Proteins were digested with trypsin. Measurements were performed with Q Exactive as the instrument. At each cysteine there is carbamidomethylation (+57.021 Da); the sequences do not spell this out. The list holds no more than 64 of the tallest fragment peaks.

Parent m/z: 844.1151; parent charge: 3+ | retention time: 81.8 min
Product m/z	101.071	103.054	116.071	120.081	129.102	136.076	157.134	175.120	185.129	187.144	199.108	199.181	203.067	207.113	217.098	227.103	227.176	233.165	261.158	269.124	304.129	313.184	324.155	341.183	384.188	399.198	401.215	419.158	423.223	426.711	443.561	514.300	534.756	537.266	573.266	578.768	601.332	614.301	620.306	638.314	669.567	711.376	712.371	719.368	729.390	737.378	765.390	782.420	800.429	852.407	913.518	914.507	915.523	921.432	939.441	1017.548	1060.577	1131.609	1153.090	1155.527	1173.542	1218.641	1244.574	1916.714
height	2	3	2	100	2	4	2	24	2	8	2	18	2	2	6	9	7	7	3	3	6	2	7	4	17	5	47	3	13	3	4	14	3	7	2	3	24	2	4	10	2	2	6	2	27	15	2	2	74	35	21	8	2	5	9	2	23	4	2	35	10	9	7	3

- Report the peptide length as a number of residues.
  A total of 23 residues.

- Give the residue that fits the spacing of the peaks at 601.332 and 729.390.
  Subtraction gives 128.058, which matches the residue mass of glutamine (Q) (128.059).

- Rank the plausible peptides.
  IIPPEVNTVDSFSAFIAQSLPER
Estimated confidence: 0.99

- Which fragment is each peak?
  175.120 [y(1)], 401.215 [y(3)], 514.300 [y(4)], 601.332 [y(5)], 729.390 [y(6)], 800.429 [y(7)], 913.518 [y(8)], 1060.577 [y(9)], 1131.609 [y(10)], 1218.641 [y(11)], 227.176 [b(2)], 384.188 [y(3)-NH3], 711.376 [y(6)-H2O], 712.371 [y(6)-NH3], 782.420 [y(7)-H2O], 199.181 [a(2)], 157.134 [int. IA-CO], 185.129 [int. IA], 199.108 [int. PE-CO], 203.067 [int. DS], 227.103 [int. PE], 233.165 [int. FI-CO], 261.158 [int. FI], 324.155 [int. PPE], 423.223 [int. PPEV], 537.266 [int. PPEVN], 638.314 [int. PPEVNT], 101.071 [immonium Q], 120.081 [immonium F]

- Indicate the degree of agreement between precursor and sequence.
  The calculated m/z comes out at 844.1111, for an error of +4.7 ppm.